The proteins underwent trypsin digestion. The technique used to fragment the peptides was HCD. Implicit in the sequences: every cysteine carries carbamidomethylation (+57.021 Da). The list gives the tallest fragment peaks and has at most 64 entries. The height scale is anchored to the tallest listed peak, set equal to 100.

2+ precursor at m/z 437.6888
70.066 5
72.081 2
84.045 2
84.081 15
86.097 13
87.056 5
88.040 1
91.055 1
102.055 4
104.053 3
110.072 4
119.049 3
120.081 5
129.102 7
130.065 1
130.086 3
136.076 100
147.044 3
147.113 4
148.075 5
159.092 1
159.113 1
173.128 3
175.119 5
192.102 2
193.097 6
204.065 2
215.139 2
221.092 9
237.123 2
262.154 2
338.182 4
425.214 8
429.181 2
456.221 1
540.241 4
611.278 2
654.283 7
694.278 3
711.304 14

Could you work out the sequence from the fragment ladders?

Precursor at m/z 437.6888 and 2+, hence neutral mass 873.363 Da.

Start at 19.018 (water plus a proton) and follow the y series from the C-terminus:
y1 175.119: +156.101 = R
y2 338.182: +163.063 = Y
y3 425.214: +87.032 = S
y4 540.241: +115.027 = D
y5 654.283: +114.042 = N
y6 711.304: +57.021 = G
Difference between MH+ and the last y ion: 163.07 = Y

So the match is YGNDSYR, and its mass works out to 873.362 Da.

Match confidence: secure, 99%
Explained peaks: {"175.119": "y1+", "338.182": "y2+", "425.214": "y3+", "540.241": "y4+", "654.283": "y5+", "711.304": "y6+", "221.092": "b2+", "694.278": "y6-NH3+", "193.097": "a2+", "87.056": "immonium N", "88.040": "immonium D", "136.076": "immonium Y"}